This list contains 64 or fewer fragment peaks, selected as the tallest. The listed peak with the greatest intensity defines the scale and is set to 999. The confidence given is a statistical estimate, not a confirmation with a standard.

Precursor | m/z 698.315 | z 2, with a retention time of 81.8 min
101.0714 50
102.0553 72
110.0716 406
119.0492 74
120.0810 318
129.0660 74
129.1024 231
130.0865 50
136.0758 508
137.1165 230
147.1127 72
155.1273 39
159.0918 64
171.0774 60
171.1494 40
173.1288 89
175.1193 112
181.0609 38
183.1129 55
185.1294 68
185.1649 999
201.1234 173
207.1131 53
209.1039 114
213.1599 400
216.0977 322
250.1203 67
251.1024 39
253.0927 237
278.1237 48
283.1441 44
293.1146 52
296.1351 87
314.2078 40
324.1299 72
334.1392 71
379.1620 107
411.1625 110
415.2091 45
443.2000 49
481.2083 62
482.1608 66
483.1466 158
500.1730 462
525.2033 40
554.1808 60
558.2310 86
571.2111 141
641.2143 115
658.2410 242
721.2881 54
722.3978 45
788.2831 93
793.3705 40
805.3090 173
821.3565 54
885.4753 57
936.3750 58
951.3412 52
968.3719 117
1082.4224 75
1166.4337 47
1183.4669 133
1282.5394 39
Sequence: IVTNYFSAHDND [firm]
Elemental formula: C61H86N16O22 | Monoisotopic mass: 1394.6103 Da | Explained intensity: 73% | Source protein: Coagulation factor XIII A chain (F13A1, P00488) | Location: 335-346 | Taxon: Homo sapiens | Order not shown by the fragments: H9-D12
Peak labels:
110.07  imm(H)
120.08  imm(F)
136.08  imm(Y)
173.13  internal-VT-CO
183.11  internal-VT-H2O
185.16  a2+
201.12  internal-VT
209.10  internal-AH
213.16  b2+
216.10  internal-TN
253.09  internal-HD
278.12  internal-SAH-H2O
296.14  internal-SAH
314.21  b3+
324.13  internal-AHD
379.16  internal-TNY
411.16  internal-SAHD
482.16  y4-H2O+
483.15  y4-NH3+
500.17  y4+
554.18  y5-NH3+
571.21  y5+
641.21  y6-NH3+
658.24  y6+
788.28  y7-NH3+
805.31  y7+
951.34  y8-NH3+
968.37  y8+
1082.42  y9+
1166.43  y10-NH3+
1183.47  y10+
1282.54  y11+

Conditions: Derived from Homo sapiens. Sample details: material: breast tumour tissue (FFPE) spiked with super-SILAC mix. How were the ions fragmented? By HCD.